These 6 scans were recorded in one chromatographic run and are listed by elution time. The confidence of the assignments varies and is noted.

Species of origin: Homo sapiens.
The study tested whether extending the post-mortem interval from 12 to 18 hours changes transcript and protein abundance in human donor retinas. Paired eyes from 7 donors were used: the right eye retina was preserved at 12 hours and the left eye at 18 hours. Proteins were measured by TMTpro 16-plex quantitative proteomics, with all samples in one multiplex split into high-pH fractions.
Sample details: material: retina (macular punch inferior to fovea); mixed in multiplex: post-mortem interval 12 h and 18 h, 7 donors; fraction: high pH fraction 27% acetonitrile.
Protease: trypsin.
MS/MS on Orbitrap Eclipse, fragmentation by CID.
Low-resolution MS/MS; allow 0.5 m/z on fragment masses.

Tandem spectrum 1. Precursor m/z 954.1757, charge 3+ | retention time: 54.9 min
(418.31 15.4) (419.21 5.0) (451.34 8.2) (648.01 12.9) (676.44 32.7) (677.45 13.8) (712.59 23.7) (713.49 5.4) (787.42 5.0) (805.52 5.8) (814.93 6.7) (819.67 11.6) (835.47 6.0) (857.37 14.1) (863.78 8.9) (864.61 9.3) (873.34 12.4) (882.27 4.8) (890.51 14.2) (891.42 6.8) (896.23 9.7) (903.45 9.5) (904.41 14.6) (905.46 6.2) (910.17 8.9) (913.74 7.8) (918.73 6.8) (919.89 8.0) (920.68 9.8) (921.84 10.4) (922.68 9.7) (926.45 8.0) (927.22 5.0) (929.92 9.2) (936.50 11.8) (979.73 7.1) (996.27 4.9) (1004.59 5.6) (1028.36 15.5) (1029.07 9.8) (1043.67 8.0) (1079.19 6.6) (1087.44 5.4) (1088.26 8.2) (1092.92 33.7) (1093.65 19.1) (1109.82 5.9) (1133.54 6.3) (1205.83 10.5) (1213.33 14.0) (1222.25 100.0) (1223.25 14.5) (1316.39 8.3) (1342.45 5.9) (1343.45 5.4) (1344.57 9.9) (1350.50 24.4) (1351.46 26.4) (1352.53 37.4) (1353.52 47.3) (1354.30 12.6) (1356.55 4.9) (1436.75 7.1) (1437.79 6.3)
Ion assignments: 451.34 = y1 +K[+304.2071] | 676.44 = y3 +PQ | 805.52 = y4 +E | 648.01 = y6++ +GK[+304.2071] | 712.59 = y7++ +E | 835.47 = y9++ +MD | 863.78 = y10++ +G | 1043.67 = y13++ +ETE | 814.93 = y16+++ +PQM | 418.31 = b1 +[+304.2071]-L | 903.45 = b5 | 1004.59 = b6 +T | 1133.54 = b7 +E | 1436.75 = b10 +GMD | 1028.36 = b13++ +EGK[+304.2071] | 1092.92 = b14++ +E | 787.42 = y4-H2O | 419.21 = b1 13C | 677.45 = y3 13C | 1437.79 = b10 13C
Leading candidate: [+304.2071]-LPQMETEGMDEGK[+304.2071]EPQK[+304.2071] isolated at M+1 (prob. 99%)
Chemical formula: C104[13C]21H206N24[15N]6O40S2; Theoretical neutral mass: 2858.4976 Da

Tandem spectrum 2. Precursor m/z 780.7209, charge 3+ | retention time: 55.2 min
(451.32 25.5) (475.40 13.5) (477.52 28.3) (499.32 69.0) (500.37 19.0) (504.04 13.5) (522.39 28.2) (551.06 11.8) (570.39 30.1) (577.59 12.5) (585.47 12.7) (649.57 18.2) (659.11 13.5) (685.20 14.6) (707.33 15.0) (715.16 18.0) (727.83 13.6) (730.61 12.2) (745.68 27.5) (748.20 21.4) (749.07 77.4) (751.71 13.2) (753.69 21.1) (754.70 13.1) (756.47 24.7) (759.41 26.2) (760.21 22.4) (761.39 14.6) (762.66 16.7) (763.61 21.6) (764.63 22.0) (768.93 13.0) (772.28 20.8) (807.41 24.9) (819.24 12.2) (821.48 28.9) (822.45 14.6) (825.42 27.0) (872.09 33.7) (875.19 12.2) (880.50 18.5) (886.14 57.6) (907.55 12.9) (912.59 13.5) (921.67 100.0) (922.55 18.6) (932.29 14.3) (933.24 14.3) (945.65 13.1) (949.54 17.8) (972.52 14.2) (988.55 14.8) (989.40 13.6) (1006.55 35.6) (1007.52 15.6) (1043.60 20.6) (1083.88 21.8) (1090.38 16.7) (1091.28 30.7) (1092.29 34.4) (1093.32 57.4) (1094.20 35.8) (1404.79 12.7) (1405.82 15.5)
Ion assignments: 499.32 = y5 | 570.39 = y6 +A | 707.33 = y7 +H | 821.48 = y9 +GG | 949.54 = y11 +GA | 475.40 = y11++ | 1006.55 = y12 +G | 504.04 = y12++ | 577.59 = y13++ +F | 649.57 = y15++ +GS | 685.20 = y16++ +A | 825.42 = b6 | 972.52 = b7 +F | 1043.60 = b8 +A | 886.14 = b17++ | 921.67 = b18++ +A | 1083.88 = b22++ | 807.41 = b6-H2O | 912.59 = b18-H2O++ | 500.37 = y5 13C | 822.45 = y9 13C | 1007.52 = y12 13C
Leading candidate: [+304.2071]-GN[+0.9840]FGGSFAGSFGGAGGHAPGVAR (prob. 95%)
Chemical formula: C97[13C]7H151N29[15N]2O31; Theoretical neutral mass: 2339.1368 Da

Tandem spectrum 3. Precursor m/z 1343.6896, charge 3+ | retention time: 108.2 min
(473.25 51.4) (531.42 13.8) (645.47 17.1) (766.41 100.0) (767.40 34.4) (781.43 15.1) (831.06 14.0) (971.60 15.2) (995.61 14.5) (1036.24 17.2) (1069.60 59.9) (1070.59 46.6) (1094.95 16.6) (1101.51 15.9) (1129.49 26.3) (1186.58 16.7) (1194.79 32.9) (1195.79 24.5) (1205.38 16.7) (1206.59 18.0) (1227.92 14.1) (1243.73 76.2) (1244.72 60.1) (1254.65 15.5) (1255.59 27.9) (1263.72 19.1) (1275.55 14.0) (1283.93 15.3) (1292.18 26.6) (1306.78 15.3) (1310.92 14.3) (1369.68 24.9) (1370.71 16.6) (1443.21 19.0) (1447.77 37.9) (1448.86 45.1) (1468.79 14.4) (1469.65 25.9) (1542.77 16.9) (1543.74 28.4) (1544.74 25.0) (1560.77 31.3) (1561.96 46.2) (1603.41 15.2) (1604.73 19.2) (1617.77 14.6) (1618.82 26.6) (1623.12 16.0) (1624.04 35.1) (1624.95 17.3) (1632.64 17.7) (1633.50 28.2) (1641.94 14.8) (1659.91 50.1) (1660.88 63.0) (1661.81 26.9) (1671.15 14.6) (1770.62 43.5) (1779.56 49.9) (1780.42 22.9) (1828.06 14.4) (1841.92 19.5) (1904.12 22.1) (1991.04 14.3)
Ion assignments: 473.25 = y4 | 766.41 = y7 +PPV | 1129.49 = y10 +DM[+15.9949]T | 1243.73 = y11 +N | 1469.65 = y13 +LL | 1841.92 = y17 | 531.42 = b2 +[+304.2071]-IL | 645.47 = b3 +N | 971.60 = b6 +PDN | 1447.77 = b10 | 1560.77 = b11 +L | 1659.91 = b12 +V | 995.61 = b15++ +DQS | 1094.95 = b17++ +VV | 1632.64 = b27++ | 1542.77 = b11-H2O | 1543.74 = b11-NH3 | 1641.94 = b12-H2O | 767.40 = y7 13C | 1244.72 = y11 13C | 1544.74 = b11-NH3 13C | 1660.88 = b12 13C
Leading candidate: [+304.2071]-ILNPDNSFEILVDQSVVNSGNLLNDM[+15.9949]TPPVNPSR (prob. 90%)
Chemical formula: C168[13C]7H283N45[15N]2O59S; Theoretical neutral mass: 4028.0486 Da; Peptide ends: one end was not made by the enzyme

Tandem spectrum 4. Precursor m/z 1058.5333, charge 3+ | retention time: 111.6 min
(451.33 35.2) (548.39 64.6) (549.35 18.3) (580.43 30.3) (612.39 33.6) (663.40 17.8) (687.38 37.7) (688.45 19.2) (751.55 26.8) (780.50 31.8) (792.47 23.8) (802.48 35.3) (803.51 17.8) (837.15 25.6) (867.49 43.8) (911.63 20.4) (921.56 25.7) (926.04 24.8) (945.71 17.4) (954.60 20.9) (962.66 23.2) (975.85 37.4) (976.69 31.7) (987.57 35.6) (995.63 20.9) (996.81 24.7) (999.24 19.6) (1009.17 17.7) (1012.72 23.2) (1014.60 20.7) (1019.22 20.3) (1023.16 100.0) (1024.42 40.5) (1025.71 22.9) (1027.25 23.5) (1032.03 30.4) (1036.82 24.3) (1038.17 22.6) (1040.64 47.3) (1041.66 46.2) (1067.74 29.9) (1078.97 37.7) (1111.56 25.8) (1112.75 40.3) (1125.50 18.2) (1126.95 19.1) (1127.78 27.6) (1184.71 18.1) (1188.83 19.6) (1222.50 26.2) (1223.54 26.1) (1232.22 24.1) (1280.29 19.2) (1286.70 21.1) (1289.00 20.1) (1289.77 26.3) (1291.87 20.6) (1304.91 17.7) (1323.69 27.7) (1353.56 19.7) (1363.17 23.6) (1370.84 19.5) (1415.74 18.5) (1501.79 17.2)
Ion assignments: 451.33 = y1 +K[+304.2071] | 548.39 = y2 +P | 663.40 = y3 +D | 792.47 = y4 +E | 921.56 = y5 +E | 1222.50 = y7 +DW | 1323.69 = y8 +T | 837.15 = y10++ +YW | 995.63 = y12++ +WM | 1024.42 = y13++ +G | 687.38 = b4 | 802.48 = b5 +D | 1012.72 = b7 +PL | 1184.71 = b9 +N[+0.9840]G | 1370.84 = b10 +W | 1501.79 = b11 +M | 751.55 = b11++ | 926.04 = b13++ +YW | 1126.95 = b16++ +TDW | 549.35 = y2 13C | 688.45 = b4 13C | 803.51 = b5 13C
Leading candidate: [+304.2071]-AIVVDPLN[+0.9840]GWMYWTDWEEDPK[+304.2071] (prob. 95%)
Chemical formula: C136[13C]14H215N27[15N]4O42S; Theoretical neutral mass: 3172.5713 Da

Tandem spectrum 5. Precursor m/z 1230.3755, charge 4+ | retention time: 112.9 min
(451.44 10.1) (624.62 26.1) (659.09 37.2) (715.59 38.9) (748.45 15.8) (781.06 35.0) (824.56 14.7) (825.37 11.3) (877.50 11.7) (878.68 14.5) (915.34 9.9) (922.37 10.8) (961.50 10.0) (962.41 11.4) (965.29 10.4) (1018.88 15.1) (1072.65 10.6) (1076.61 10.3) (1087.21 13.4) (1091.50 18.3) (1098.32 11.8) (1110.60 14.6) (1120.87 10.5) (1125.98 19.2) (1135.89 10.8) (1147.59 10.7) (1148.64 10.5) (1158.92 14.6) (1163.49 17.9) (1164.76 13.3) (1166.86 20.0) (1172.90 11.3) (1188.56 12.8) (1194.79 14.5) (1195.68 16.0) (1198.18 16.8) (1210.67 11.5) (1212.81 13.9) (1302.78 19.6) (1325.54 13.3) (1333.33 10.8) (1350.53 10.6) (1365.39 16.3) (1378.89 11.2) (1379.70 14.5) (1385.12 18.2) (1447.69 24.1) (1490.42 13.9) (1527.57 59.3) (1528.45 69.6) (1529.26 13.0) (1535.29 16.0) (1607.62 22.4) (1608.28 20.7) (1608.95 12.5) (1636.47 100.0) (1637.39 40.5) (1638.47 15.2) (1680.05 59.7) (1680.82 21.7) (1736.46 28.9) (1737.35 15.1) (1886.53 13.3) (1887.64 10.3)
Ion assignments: 451.44 = y1 +K[+304.2071] | 1147.59 = y7 | 1087.21 = y16++ | 1365.39 = y21++ | 1527.57 = y24++ +PN[+0.9840]I | 1607.62 = y25++ +C[+57.0215] | 1636.47 = y26++ +G | 1091.50 = y26+++ | 1680.05 = y27++ +S | 1736.46 = y28++ +I | 1195.68 = y29+++ +L | 748.45 = b5 | 877.50 = b6 +E | 1447.69 = b11 | 781.06 = b12++ +I | 1886.53 = b32++
Leading candidate: [+304.2071]-GSLSVEEQLSLISGC[+57.0215]PN[+0.9840]IQEAVEGAMHIQEC[+57.0215]VPEDLELK[+304.2071] (prob. 40%); [+304.2071]-GSLSVEEQLSLISGC[+57.0215]PNIQEAVEGAMHIQEC[+57.0215]VPEDLELK[+304.2071] isolated at M+1 (prob. 25%); [+304.2071]-GSLSVEEQLSLISGC[+57.0215]PNIQEAVEGAMHIQ[+0.9840]EC[+57.0215]VPEDLELK[+304.2071] (prob. 10%); [+304.2071]-GSLSVEEQLSLISGC[+57.0215]PNIQ[+0.9840]EAVEGAMHIQEC[+57.0215]VPEDLELK[+304.2071] (prob. 10%)

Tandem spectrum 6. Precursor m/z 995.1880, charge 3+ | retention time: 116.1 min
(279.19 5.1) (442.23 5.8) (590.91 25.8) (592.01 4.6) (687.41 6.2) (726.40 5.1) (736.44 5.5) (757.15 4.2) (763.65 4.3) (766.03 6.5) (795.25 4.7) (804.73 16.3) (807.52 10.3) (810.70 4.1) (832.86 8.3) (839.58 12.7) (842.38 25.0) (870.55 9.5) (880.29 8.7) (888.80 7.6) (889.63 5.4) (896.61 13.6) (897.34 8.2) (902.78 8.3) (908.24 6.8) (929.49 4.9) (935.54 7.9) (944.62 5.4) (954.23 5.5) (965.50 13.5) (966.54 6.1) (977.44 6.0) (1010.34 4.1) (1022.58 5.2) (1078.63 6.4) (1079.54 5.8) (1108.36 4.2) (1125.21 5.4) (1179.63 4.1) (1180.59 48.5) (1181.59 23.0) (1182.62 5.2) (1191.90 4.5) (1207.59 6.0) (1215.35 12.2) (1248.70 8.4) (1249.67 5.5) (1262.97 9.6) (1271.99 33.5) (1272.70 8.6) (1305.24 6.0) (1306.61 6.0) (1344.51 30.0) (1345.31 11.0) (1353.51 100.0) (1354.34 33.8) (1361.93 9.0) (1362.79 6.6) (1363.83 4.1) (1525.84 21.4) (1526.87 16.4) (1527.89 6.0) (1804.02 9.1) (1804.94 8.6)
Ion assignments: 279.19 = y2 +PY | 442.23 = y3 +Y | 965.50 = y8 | 1078.63 = y9 +L | 1207.59 = y10 +E | 1804.02 = y16 | 736.44 = b5 | 807.52 = b6 +A | 935.54 = b7 +Q | 1022.58 = b8 +S | 1180.59 = b10 +GT | 590.91 = b10++ | 766.03 = b14++ | 839.58 = b15++ +F | 1010.34 = b18++ +VEL | 1108.36 = b20++ +PV | 1215.35 = b22++ +DV | 1271.99 = b23++ +L | 1353.51 = b24++ +Y | 757.15 = b14-H2O++ | 880.29 = b16-H2O++ | 1262.97 = b23-H2O++ | 1344.51 = b24-H2O++ | 966.54 = y8 13C | 1181.59 = b10 13C | 1804.94 = y16 13C
Leading candidate: [+304.2071]-AAM[+15.9949]AAAQSGTPGPVFVELPVDVLYPY (prob. 90%)
Chemical formula: C132[13C]7H212N28[15N]2O40S; Theoretical neutral mass: 2982.5373 Da; Peptide ends: one end was not made by the enzyme